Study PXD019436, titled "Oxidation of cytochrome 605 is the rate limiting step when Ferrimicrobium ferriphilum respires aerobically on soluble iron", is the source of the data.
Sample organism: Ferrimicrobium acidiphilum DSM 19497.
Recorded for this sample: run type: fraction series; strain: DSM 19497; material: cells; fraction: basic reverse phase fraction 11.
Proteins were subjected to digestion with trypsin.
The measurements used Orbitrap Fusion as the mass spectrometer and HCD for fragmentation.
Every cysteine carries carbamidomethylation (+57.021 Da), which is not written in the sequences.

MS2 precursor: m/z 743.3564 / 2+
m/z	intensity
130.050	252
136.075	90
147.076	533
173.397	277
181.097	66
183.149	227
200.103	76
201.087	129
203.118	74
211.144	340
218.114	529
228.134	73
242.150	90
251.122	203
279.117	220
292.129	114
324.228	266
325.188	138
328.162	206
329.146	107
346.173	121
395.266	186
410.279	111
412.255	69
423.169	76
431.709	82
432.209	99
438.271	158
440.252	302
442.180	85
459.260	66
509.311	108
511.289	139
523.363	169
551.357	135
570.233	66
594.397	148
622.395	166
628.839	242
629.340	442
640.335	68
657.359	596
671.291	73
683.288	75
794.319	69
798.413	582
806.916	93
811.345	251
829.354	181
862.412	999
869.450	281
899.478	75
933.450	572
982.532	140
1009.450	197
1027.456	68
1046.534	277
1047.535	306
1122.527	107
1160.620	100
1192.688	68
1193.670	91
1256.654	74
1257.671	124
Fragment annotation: 147.076 = y1 +Q, 218.114 = y2 +A, 346.173 = y3 +Q, 459.260 = y4 +L, 657.359 = y6 +PT, 279.117 = b2 +FM, 442.180 = b3 +Y, 570.233 = b4 +Q, 671.291 = b5 +T, 829.354 = b7 +GT, 1027.456 = b9 +PT, 130.050 = y1-NH3, 200.103 = y2-H2O, 201.087 = y2-NH3, 328.162 = y3-H2O, 329.146 = y3-NH3, 640.335 = y6-NH3, 798.413 = y8-NH3, 811.345 = b7-H2O, 1009.450 = b9-H2O, 1122.527 = b10-H2O, 251.122 = a2, 423.169 = internal-MYQ, 440.252 = internal-PTLQ, 511.289 = internal-PTLQA, 136.075 = Imm-Y
Match: FMYQTGTPTLQAQ [almost certain]
PTMs: none
Protein match: Bacterial extracellular solute-binding protein (FEAC_02050, A0A0D8FX36)
Precursor neutral mass: 1484.698 Da
Order taken from the database: F1-M2, G6-T7, P8-T9